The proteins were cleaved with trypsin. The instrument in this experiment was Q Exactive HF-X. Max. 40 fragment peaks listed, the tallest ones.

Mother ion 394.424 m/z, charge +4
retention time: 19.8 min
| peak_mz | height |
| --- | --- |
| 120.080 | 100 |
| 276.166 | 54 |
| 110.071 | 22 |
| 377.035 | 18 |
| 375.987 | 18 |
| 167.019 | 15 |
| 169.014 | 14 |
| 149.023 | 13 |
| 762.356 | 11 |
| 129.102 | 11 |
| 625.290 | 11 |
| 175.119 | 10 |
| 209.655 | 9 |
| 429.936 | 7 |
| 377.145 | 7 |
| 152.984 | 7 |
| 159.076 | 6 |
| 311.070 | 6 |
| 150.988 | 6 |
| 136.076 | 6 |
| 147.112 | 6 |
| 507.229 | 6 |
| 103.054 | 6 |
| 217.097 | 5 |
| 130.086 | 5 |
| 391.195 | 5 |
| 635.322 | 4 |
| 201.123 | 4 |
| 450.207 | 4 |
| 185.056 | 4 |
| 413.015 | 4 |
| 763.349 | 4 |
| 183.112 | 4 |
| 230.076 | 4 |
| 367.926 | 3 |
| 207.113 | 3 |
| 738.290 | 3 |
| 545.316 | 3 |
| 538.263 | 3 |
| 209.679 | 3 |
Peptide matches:
1) FNDANGGHHSFDTR | 0.99
Mods: none | Calculated mass: 1573.6658 Da | Bonds covered: 9 of 13 | Order not shown by the fragments: F1-D3, A4-N5
Fragment matches: Imm-H at 110.071; Imm-F at 120.080; y1 at 175.119; int(ND) at 230.076; y2 at 276.166; b3 at 377.145; y3 at 391.195; y7 2+ at 450.207; y9 2+ at 507.229; y4 at 538.263; y5 at 625.290; y6 at 762.356